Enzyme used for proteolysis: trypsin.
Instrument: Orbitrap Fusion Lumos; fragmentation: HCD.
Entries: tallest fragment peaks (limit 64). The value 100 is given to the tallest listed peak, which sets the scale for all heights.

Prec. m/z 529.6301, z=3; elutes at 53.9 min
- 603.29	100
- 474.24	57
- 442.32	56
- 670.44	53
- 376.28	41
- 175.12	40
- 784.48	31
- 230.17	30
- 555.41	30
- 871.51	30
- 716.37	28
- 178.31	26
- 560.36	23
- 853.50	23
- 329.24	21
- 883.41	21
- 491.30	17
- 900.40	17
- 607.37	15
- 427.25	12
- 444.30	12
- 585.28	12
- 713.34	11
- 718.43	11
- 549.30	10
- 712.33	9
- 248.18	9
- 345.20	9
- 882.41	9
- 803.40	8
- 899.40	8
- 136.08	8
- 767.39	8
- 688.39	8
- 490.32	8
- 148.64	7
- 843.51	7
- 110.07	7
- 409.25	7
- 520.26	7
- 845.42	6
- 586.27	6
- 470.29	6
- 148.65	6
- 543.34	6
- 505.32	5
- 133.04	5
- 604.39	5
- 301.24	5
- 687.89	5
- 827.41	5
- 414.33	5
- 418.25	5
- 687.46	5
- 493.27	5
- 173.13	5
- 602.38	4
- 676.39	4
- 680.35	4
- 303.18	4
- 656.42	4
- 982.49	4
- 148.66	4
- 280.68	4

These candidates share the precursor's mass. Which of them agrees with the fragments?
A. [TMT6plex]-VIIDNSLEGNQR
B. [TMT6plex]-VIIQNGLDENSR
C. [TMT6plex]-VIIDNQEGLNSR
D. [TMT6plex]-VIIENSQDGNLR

A: [TMT6plex]-VIIDNSLEGNQR. How many b and y ions does each candidate match? 12 for A, 4 for B, 7 for C and 4 for D.

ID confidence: secure
Peak annotations:
y5 603.29
y4 474.24
b2 442.32
b4 670.44
y1 175.12
b5 784.48
cleaved tag 230.17
b3 555.41
b6 871.51
y6 716.37
b6-H2O 853.50
b1 329.24
y5-H2O 585.28
y7 803.40
a6 843.51
y5-NH3 586.27
a1 301.24
a2 414.33
y2 303.18